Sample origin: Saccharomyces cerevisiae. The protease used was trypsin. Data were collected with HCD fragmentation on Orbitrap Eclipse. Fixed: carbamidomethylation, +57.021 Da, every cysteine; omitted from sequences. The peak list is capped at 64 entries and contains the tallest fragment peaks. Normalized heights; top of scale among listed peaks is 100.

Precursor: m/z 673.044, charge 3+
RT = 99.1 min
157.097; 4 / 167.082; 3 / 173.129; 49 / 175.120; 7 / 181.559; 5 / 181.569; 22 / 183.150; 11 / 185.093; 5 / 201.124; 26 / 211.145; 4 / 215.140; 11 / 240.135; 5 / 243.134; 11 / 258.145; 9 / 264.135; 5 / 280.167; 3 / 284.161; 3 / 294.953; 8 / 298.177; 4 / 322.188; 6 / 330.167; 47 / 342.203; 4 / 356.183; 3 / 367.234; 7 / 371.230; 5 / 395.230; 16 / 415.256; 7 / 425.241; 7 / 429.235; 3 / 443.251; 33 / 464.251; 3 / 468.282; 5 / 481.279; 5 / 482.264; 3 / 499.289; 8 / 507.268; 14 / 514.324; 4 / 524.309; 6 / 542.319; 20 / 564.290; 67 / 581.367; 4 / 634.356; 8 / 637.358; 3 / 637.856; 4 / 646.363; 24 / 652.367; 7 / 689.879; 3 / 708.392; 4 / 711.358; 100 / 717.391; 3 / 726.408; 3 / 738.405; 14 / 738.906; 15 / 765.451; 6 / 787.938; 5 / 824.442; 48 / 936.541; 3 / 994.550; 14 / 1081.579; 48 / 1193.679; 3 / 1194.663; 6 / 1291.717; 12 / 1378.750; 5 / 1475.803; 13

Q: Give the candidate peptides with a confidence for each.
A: TVEIVPSPISK[Acetyl]LFGGQFR (confidence 0.99)

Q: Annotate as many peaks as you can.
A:
m/z 157.097: int PS-28
m/z 167.082: int PS-18
m/z 173.129: a2
m/z 175.120: y1
m/z 183.150: int PI-28
m/z 185.093: int PS
m/z 201.124: b2
m/z 211.145: int PI
m/z 215.140: int EI-28
m/z 240.135: int SK[Acetyl]-18
m/z 243.134: int EI
m/z 258.145: int SK[Acetyl]
m/z 280.167: int SPI-18
m/z 284.161: int VPS
m/z 298.177: int SPI
m/z 322.188: y2
m/z 330.167: b3
m/z 342.203: int VEI
m/z 356.183: y6^2+
m/z 371.230: int ISK[Acetyl]
m/z 395.230: int PSPI
m/z 415.256: a4
m/z 425.241: b4-18
m/z 443.251: b4
m/z 468.282: int PISK[Acetyl]
m/z 482.264: int PSPIS
m/z 507.268: y4
m/z 514.324: a5
m/z 524.309: b5-18
m/z 542.319: b5
m/z 564.290: y5
m/z 581.367: int PISK[Acetyl]L
m/z 637.358: y11-18^2+
m/z 637.856: y11-17^2+
m/z 646.363: y11^2+
m/z 652.367: int PSPISK[Acetyl]
m/z 689.879: y12^2+
m/z 708.392: b7-18
m/z 711.358: y6
m/z 726.408: b7
m/z 738.405: y13^2+
m/z 738.906: y13^2+ isotope
m/z 787.938: y14^2+
m/z 824.442: y7
m/z 936.541: b9
m/z 994.550: y8
m/z 1081.579: y9
m/z 1193.679: b11
m/z 1194.663: y10
m/z 1291.717: y11
m/z 1378.750: y12
m/z 1475.803: y13